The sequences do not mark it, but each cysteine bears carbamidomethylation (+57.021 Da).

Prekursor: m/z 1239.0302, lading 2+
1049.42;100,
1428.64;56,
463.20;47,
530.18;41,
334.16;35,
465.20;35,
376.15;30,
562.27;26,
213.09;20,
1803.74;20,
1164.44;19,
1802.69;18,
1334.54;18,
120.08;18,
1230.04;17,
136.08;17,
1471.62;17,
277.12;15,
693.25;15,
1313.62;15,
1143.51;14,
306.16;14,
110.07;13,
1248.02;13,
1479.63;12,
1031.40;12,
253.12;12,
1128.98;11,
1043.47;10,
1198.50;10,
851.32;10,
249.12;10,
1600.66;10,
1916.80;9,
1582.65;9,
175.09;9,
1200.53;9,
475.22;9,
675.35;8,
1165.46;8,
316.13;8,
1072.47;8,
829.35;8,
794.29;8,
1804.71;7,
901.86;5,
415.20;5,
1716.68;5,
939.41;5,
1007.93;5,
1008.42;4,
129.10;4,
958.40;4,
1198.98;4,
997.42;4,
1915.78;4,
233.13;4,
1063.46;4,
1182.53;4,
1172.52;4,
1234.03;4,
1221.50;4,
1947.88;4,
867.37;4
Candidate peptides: {"FWEVISDEHGIDPTGTYHGDSD": "99%"}
Mods: none
Molecular formula: C109H149N27O40
Error: +0.1 ppm
Explained intensity: 72%
Cleavages seen: 16 of 21
Measured neutral mass: 2476.046 Da
Residues the ladder does not order: F1-W2, S6-D7, P13-T14, H18-D20
Fragment ions: 1049.42 is y_10 | 1428.64 is b_12 | 463.20 is b_3 | 530.18 is y_5 | 334.16 is b_2 | 562.27 is b_4 | 213.09 is DP internal | 1164.44 is y_11 | 1802.69 is y_17 | 1334.54 is y_13 | 120.08 is immonium F | 1230.04 is precursor-H2O²⁺ | 136.08 is immonium Y | 1471.62 is y_14 | 693.25 is y_6 | 1313.62 is b_11 | 1143.51 is b_9 | 306.16 is a_2 | 110.07 is immonium H | 1031.40 is y_10-H2O | 1128.98 is b_20²⁺ | 851.32 is y_8 | 1600.66 is y_15 | 1582.65 is y_15-H2O | 1200.53 is b_10 | 675.35 is b_5 | 316.13 is WE internal | 1072.47 is y_20²⁺ | 794.29 is y_7 | 901.86 is y_17²⁺ | 415.20 is WEV internal | 1007.93 is y_19²⁺ | 958.40 is y_18²⁺ | 1915.78 is y_18 | 1063.46 is y_20-H2O²⁺ | 1182.53 is b_10-H2O | 1172.52 is b_21²⁺ | 1947.88 is b_17

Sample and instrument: This sample is of Homo sapiens origin. Fragmentation used: HCD.